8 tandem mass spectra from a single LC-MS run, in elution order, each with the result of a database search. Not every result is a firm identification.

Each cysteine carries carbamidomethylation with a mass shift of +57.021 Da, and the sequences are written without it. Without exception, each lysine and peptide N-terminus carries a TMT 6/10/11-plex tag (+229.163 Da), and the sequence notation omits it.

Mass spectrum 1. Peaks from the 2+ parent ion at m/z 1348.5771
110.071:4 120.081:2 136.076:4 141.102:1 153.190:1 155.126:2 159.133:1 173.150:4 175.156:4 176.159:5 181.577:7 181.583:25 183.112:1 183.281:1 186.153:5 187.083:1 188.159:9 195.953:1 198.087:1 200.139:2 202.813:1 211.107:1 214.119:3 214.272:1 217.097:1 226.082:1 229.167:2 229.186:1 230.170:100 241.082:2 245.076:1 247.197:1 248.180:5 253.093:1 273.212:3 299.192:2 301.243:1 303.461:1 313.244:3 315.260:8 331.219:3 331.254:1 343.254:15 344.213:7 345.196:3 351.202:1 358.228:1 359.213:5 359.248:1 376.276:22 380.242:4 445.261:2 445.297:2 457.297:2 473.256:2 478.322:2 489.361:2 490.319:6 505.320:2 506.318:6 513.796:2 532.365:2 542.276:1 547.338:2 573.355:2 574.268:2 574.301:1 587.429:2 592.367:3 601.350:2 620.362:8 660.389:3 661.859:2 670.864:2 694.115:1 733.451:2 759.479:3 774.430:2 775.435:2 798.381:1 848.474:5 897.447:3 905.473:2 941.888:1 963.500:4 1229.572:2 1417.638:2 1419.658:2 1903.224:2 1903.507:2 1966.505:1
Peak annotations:
m/z 136.076: imm. Y
m/z 230.170: whole tag
m/z 315.260: a1
m/z 343.254: b1
m/z 359.248: y1-NH3
m/z 376.276: y1
m/z 478.322: a2
m/z 490.319: y2
m/z 506.318: b2
m/z 592.367: a3
m/z 620.362: b3
m/z 733.451: b4
m/z 848.474: b5
m/z 963.500: b6
Candidate peptides:
- LYNLDDS(+79.97)SSNDIM(+15.99)NS(+79.97)MNK selected as M+1 - very low
- LYNLDDSS(+79.97)SNDIM(+15.99)NS(+79.97)MNK selected as M+1 - very low
- LYNLDDS(+79.97)SS(+79.97)NDIM(+15.99)NSMNK selected as M+1 - very low
- LYNLDDSSS(+79.97)NDIM(+15.99)NS(+79.97)MNK selected as M+1 - very low
Precursor neutral mass: 2695.140 Da (M+1 peak)

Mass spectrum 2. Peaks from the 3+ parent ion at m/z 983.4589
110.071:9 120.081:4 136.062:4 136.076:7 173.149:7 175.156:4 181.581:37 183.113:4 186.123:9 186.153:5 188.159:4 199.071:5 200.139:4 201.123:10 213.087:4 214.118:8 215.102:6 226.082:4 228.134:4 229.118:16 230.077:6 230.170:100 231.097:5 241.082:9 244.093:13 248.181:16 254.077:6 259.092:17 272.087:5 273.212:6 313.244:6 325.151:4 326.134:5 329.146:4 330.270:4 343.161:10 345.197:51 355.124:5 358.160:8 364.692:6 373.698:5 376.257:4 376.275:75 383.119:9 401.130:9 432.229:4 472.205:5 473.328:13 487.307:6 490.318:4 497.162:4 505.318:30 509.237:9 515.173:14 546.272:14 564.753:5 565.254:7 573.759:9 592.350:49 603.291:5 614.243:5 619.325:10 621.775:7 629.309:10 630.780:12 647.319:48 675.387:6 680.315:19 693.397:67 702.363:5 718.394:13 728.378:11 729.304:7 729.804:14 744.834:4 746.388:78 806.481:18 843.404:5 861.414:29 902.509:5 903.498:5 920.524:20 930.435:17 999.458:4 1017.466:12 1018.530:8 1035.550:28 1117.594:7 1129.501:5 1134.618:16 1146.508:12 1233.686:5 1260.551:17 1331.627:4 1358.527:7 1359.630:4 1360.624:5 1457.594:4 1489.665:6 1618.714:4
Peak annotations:
m/z 183.113: int. TV-H2O
m/z 186.123: int. NV-CO
m/z 200.139: int. NL-CO
m/z 201.123: int. TV
m/z 214.118: int. NV
m/z 215.102: int. VD
m/z 226.082: int. EN-H2O
m/z 228.134: int. NL
m/z 229.118: int. VE
m/z 230.077: int. DN
m/z 230.170: whole tag
m/z 231.097: int. EE-CO
m/z 241.082: int. EE-H2O
m/z 244.093: int. EN
m/z 259.092: int. EE
m/z 325.151: int. ENV-H2O
m/z 329.146: int. VDN
m/z 343.161: int. ENV
m/z 345.197: b1
m/z 358.160: int. VEE
m/z 376.275: y1
m/z 472.205: int. ENVE
m/z 487.307: y2-H2O
m/z 505.318: y2
m/z 592.350: y3
m/z 629.309: b4-H3PO4
m/z 675.387: y4-H2O
m/z 693.397: y4
m/z 728.378: b5-H3PO4
m/z 746.388: y11++
m/z 806.481: y5
m/z 843.404: b6-H3PO4
m/z 902.509: y6-H2O
m/z 903.498: y6-NH3
m/z 920.524: y6
m/z 930.435: b7-H3PO4
m/z 1017.466: b8-H3PO4
m/z 1018.530: y7-NH3
m/z 1035.550: y7
m/z 1117.594: y8-NH3
m/z 1134.618: y8
m/z 1146.508: b9-H3PO4
m/z 1233.686: y9
m/z 1260.551: b10-H3PO4
m/z 1358.527: b10
m/z 1359.630: b11-H3PO4
m/z 1360.624: b11-H3PO4 isotope
m/z 1457.594: b11
Candidate peptides:
- N(+0.98)S(+79.97)NTVDSSENVEEVVDNLTSEK - fairly high
- NS(+79.97)N(+0.98)TVDSSENVEEVVDNLTSEK - very low
Modifications: deamidation on N1 and phosphorylation on S2
Calculated mass: 2947.3589 Da
Precursor mass error: -1.4 ppm
Protein match: KS1 protein (PF3D7_1441100, Q8IL59)
Taxon: Plasmodium falciparum
Precursor neutral mass: 2947.355 Da

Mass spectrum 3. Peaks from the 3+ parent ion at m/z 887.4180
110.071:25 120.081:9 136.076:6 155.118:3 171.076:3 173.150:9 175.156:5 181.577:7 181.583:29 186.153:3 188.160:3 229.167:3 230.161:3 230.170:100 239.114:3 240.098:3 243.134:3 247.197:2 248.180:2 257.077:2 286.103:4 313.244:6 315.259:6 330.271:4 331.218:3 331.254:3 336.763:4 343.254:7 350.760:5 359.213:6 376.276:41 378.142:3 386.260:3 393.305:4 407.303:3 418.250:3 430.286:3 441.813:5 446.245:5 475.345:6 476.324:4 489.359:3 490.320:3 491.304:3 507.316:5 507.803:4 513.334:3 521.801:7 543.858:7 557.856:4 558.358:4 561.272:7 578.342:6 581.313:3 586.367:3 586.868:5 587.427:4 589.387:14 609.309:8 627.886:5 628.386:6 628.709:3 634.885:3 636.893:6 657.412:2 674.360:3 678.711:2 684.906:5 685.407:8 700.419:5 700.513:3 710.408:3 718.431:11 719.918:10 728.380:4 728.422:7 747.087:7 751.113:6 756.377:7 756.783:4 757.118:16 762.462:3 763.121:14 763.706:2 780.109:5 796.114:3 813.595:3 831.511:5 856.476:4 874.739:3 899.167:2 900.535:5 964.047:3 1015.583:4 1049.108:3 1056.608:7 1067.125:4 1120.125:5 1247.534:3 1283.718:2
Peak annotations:
m/z 136.076: imm. Y
m/z 230.170: whole tag
m/z 315.259: a1
m/z 343.254: b1
m/z 350.760: b2++
m/z 376.276: y1
m/z 407.303: b3++
m/z 441.813: b4-H3PO4++
m/z 475.345: y2
m/z 589.387: y3
m/z 700.419: y4-H2O
m/z 700.513: b2
m/z 718.431: y4
m/z 813.595: b3
m/z 831.511: y5
m/z 900.535: y6-H3PO4
Candidate peptides:
- IKLS(+79.97)S(+79.97)Y(+79.97)GTNS(+79.97)IENVK - low
- IKLS(+79.97)S(+79.97)YGT(+79.97)NS(+79.97)IENVK - very low
- IKLS(+79.97)SY(+79.97)GT(+79.97)NS(+79.97)IENVK - very low
- IKLS(+79.97)S(+79.97)Y(+79.97)GT(+79.97)NSIENVK - very low
Protein match: Uncharacterized protein (PF3D7_1312800, Q8IEJ4)
Taxon: Plasmodium falciparum
Precursor neutral mass: 2659.232 Da

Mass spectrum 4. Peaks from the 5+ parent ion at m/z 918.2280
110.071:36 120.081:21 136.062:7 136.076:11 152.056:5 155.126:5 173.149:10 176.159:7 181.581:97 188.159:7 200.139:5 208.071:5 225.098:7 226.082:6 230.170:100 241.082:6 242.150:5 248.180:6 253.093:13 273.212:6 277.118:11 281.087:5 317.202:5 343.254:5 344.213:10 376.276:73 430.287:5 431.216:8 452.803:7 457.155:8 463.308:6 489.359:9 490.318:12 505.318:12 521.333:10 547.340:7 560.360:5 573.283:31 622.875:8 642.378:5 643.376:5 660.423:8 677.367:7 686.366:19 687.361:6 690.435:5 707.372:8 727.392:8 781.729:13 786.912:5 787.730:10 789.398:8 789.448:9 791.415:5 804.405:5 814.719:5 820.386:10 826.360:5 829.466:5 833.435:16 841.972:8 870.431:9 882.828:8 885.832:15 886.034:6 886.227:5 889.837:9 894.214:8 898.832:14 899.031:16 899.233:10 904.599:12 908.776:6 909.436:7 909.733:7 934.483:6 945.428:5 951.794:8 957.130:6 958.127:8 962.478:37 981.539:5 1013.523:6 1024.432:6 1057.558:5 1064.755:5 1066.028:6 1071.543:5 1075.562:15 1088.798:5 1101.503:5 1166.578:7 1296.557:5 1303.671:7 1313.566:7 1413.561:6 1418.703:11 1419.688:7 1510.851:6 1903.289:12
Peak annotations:
m/z 110.071: imm. H
m/z 120.081: imm. F
m/z 230.170: whole tag
m/z 344.213: b1
m/z 376.276: y1
m/z 452.803: y4++
m/z 521.333: y5++
m/z 573.283: b3
m/z 686.366: b4
m/z 833.435: b5
m/z 904.599: y4
m/z 909.436: b13++
m/z 934.483: a6
m/z 962.478: b6
m/z 1057.558: b7-H2O
m/z 1075.562: b7
m/z 1303.671: b9
m/z 1418.703: b10
Candidate peptides:
- NNDIFEILDDHFDEDS(+79.97)DRPEDM(+15.99)NSINEHGNKK selected as M+1 - low
- NNDIFEILDDHFDEDSDRPEDM(+15.99)NS(+79.97)INEHGNKK selected as M+1 - very low
Protein match: ATP-dependent RNA helicase DDX60, putative (PF3D7_0903400, Q8I3B4)
Taxon: Plasmodium falciparum
Precursor neutral mass: 4586.104 Da (M+1 peak)

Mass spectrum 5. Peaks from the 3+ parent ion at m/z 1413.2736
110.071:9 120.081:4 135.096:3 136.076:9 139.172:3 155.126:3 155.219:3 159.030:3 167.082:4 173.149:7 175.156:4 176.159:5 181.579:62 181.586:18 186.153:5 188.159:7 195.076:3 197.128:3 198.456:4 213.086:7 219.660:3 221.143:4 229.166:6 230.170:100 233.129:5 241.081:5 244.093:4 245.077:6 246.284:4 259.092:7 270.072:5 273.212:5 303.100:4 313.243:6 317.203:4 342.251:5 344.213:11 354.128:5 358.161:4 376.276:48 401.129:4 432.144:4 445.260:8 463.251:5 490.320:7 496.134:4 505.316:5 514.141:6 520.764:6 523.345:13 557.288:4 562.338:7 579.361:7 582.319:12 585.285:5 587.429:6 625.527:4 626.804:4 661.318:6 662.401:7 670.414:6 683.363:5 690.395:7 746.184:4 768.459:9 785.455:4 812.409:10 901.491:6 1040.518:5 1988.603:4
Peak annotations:
m/z 110.071: imm. H
m/z 120.081: imm. F
m/z 136.076: imm. Y
m/z 230.170: whole tag
m/z 344.213: b1
m/z 358.161: int. ELD
m/z 376.276: y1
m/z 445.260: b2
m/z 463.251: b6++
m/z 520.764: b7++
m/z 523.345: y2
m/z 582.319: b3
m/z 585.285: b8++
m/z 626.804: b9-H3PO4++
m/z 670.414: y3
m/z 683.363: b4
m/z 812.409: b5
m/z 1040.518: b7
Candidate peptides:
- NTHTELDET(+79.97)S(+79.97)IQN(+0.98)NLDSPYDDDSESLENFFK selected as M+1 - very low
- NTHTELDET(+79.97)S(+79.97)IQNN(+0.98)LDSPYDDDSESLENFFK selected as M+1 - very low
- NTHTELDET(+79.97)S(+79.97)IQNNLDSPYDDDSESLEN(+0.98)FFK selected as M+1 - very low
- NTHTELDET(+79.97)SIQNNLDS(+79.97)PYDDDSESLENFFK selected as M+2 - very low
Precursor neutral mass: 4236.799 Da (M+1 peak)

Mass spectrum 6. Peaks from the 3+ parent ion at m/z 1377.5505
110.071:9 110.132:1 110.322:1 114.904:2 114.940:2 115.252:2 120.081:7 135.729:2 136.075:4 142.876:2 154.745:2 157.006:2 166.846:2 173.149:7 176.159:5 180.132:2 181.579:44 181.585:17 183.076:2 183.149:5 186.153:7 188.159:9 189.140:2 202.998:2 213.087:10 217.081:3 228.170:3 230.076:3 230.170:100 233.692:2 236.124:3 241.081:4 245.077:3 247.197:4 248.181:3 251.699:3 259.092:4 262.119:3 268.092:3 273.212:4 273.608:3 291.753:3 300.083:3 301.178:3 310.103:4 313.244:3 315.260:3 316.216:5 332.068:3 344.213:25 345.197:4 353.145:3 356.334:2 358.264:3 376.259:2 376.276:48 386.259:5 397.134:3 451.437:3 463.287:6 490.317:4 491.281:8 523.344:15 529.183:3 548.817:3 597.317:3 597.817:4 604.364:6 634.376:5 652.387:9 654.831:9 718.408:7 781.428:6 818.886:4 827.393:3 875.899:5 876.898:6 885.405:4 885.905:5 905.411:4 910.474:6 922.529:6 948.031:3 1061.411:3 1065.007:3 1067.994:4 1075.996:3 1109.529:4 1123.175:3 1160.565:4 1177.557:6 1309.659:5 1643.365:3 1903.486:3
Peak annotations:
m/z 120.081: imm. F
m/z 230.170: whole tag
m/z 316.216: a1
m/z 344.213: b1
m/z 358.264: y1-H2O
m/z 376.276: y1
m/z 463.287: a2
m/z 491.281: b2
m/z 523.344: y2
m/z 597.317: b8++
m/z 597.817: b8++ isotope
m/z 604.364: b3
m/z 634.376: y3-H2O
m/z 652.387: y3
m/z 654.831: b9++
m/z 718.408: b4
m/z 781.428: y4
m/z 827.393: b12++
m/z 875.899: b13-H2O++
m/z 910.474: y5
m/z 1075.996: b17++
Candidate peptides:
- NFLNFRGDDSEEDGPIDNS(+79.97)NPDS(+79.97)S(+79.97)EEEEFK - low
- NFLNFRGDDS(+79.97)EEDGPIDNSNPDS(+79.97)S(+79.97)EEEEFK - very low
- NFLNFRGDDS(+79.97)EEDGPIDNS(+79.97)NPDS(+79.97)SEEEEFK - very low
Precursor neutral mass: 4129.630 Da

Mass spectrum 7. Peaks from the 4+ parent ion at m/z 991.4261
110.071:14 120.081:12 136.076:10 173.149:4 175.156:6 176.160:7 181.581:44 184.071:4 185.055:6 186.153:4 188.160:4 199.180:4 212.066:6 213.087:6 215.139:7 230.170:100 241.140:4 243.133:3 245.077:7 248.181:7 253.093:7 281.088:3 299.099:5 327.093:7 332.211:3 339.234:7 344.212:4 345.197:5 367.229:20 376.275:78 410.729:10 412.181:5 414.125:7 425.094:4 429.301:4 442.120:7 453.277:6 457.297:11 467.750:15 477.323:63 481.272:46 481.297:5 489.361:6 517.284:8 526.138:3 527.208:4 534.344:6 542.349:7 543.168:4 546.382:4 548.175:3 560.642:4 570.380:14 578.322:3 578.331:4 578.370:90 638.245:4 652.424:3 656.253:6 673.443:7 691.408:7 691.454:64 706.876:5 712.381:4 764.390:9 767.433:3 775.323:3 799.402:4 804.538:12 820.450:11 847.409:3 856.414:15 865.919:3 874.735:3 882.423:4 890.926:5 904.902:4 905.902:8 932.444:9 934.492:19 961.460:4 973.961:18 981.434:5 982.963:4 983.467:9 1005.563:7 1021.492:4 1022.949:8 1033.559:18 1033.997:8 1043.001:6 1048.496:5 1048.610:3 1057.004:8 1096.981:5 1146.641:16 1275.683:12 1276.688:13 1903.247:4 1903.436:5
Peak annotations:
m/z 110.071: imm. H
m/z 120.081: imm. F
m/z 215.139: int. IT
m/z 230.170: whole tag
m/z 241.140: b2++
m/z 243.133: int. LE
m/z 245.077: int. DE
m/z 253.093: int. HD
m/z 281.088: int. LS(+79.97)
m/z 339.234: a1
m/z 367.229: b1
m/z 376.275: y1
m/z 410.729: b5++
m/z 453.277: a2
m/z 467.750: b6++
m/z 477.323: y2
m/z 481.272: b2
m/z 517.284: b7++
m/z 578.322: b3
m/z 578.370: y3
m/z 673.443: y4-H2O
m/z 691.408: b4
m/z 691.454: y4
m/z 706.876: b10++
m/z 764.390: b11++
m/z 804.538: y5
m/z 820.450: b5
m/z 856.414: b13-H3PO4++
m/z 934.492: b6
m/z 1005.563: a7
m/z 1033.559: b7
m/z 1048.610: y7
m/z 1146.641: b8
m/z 1275.683: b9
m/z 1276.688: b9 isotope
Candidate peptides:
- HNPLENVIEHDS(+79.97)DS(+79.97)TT(+79.97)FLS(+79.97)NDDEIITTK - very low
- HNPLENVIEHDS(+79.97)DST(+79.97)T(+79.97)FLS(+79.97)NDDEIITTK - very low
- HNPLENVIEHDS(+79.97)DS(+79.97)T(+79.97)TFLS(+79.97)NDDEIITTK - very low
- HNPLENVIEHDS(+79.97)DS(+79.97)T(+79.97)T(+79.97)FLSNDDEIITTK - very low
Protein match: tRNA (guanine(26)-N(2))-dimethyltransferase (PF3D7_1319300, Q8IEC3)
Taxon: Plasmodium falciparum
Precursor neutral mass: 3961.675 Da

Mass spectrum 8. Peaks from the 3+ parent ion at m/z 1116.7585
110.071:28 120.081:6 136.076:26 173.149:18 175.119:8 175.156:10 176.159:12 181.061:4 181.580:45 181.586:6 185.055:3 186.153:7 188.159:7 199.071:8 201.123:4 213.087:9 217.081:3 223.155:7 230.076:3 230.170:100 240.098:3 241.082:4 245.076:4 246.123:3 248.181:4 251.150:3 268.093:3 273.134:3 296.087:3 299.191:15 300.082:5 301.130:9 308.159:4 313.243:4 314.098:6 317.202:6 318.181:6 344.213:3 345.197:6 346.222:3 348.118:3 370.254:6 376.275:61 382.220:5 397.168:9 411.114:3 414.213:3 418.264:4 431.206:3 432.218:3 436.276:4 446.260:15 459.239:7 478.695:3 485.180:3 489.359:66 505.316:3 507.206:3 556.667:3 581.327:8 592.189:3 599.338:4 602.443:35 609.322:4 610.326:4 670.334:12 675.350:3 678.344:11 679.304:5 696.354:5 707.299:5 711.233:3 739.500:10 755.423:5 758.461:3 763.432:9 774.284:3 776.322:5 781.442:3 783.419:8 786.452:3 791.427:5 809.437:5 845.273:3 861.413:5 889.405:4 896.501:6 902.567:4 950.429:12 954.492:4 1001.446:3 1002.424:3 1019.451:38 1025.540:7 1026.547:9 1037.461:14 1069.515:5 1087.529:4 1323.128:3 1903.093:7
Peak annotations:
m/z 110.071: imm. H
m/z 120.081: imm. F
m/z 136.076: imm. Y
m/z 230.170: whole tag
m/z 370.254: y4++
m/z 376.275: y1
m/z 397.168: b1
m/z 446.260: b2-H3PO4
m/z 489.359: y2
m/z 507.206: int. IYDD
m/z 602.443: y3
m/z 609.322: b3-H3PO4
m/z 679.304: a3
m/z 696.354: b4-H3PO4
m/z 707.299: b3
m/z 739.500: y4
m/z 776.322: b4-H2O
m/z 809.437: b5-H3PO4
m/z 889.405: b5-H2O
m/z 1087.529: b7-H3PO4
Candidate peptides:
- S(+79.97)FYSIYDDT(+79.97)DEDEDS(+79.97)DY(+79.97)HILK - low
- S(+79.97)FYSIY(+79.97)DDT(+79.97)DEDEDS(+79.97)DYHILK - very low
- S(+79.97)FYS(+79.97)IY(+79.97)DDT(+79.97)DEDEDSDYHILK - very low
Protein match: Basal complex protein BCP1 (PF3D7_1436200, Q8ILA2)
Taxon: Plasmodium falciparum
Precursor neutral mass: 3347.254 Da

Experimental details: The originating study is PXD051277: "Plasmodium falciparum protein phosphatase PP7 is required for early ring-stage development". Species: Plasmodium falciparum 3D7. Sample conditions: strain: 3D7 DiCre PP7-HA:loxP; material: schizonts (saponin-lysed parasite pellet); medium: RPMI 1640 with Albumax II in human erythrocytes; extract: SMOAC phosphopeptide enrichment, basic reversed-phase fractionation; tmt channels: vehicle (DMSO) vs rapamycin-induced PP7 disruption, 5 each; fraction: fraction 4. The peptides come from proteins digested with trypsin. Fragmentation was carried out by HCD, with Orbitrap Eclipse as the instrument.